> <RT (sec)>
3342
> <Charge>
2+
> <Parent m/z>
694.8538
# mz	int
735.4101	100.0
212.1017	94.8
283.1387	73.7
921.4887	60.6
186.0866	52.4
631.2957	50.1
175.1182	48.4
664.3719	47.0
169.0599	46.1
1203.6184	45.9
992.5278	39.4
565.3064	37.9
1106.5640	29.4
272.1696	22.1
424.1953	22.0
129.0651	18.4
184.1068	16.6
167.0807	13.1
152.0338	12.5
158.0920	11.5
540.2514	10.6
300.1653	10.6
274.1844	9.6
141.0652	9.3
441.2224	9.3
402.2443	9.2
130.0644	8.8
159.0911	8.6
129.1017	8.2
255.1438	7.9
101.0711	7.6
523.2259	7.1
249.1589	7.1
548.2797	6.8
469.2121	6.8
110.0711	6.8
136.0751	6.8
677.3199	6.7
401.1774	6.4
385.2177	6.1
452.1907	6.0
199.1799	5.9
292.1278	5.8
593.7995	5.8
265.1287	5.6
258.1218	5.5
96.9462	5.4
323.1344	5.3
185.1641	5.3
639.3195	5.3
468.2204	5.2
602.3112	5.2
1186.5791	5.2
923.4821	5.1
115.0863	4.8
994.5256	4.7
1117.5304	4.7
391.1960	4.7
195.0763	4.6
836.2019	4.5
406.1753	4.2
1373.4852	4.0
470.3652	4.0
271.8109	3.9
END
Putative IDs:
1) GQPNAWAVYQVR | 99%
Monoisotopic mass: 1387.6997 Da
Error: -4.8 ppm
Explained intensity: 73%
Bond coverage: 10 of 11
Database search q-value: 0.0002
Source protein: Uncharacterized protein (NITMOv2_2371, A0A0K2GCU6)
Species: Nitrospira moscoviensis
Neutral mass: 1387.693 Da
Annotation: 735.4101 = y6, 212.1017 = internal-PN, 283.1387 = b3, 921.4887 = y7, 186.0866 = b2, 175.1182 = y1, 664.3719 = y5, 169.0599 = b2-NH3, 1203.6184 = y10, 992.5278 = y8, 565.3064 = y4, 1106.5640 = y9, 184.1068 = internal-PN-CO, 158.0920 = a2, 540.2514 = internal-PNAWA, 274.1844 = y2, 402.2443 = y3, 159.0911 = imm(W), 255.1438 = a3, 101.0711 = imm(Q), 548.2797 = y4-NH3, 136.0751 = imm(Y), 385.2177 = y3-NH3, 292.1278 = internal-YQ, 593.7995 = y10-NH3 2+, 265.1287 = b3-H2O, 258.1218 = internal-AW, 639.3195 = internal-PNAWAV, 468.2204 = b5, 602.3112 = y10 2+, 391.1960 = internal-VYQ

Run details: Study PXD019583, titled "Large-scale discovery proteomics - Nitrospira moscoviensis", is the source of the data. The sample was sourced from Nitrospira moscoviensis. Sample conditions: run type: fraction series; strain: M-1; genome: NZ_CP011801.1; material: cells; medium: NOB mineral salts medium with nitrite; setting: membrane bioreactor, steady state; extract: soluble protein fraction, high pH reversed-phase fractionated; fraction: high pH fraction 5. Protease for the digest: trypsin. The mass spectrometer used for acquisition was Q Exactive.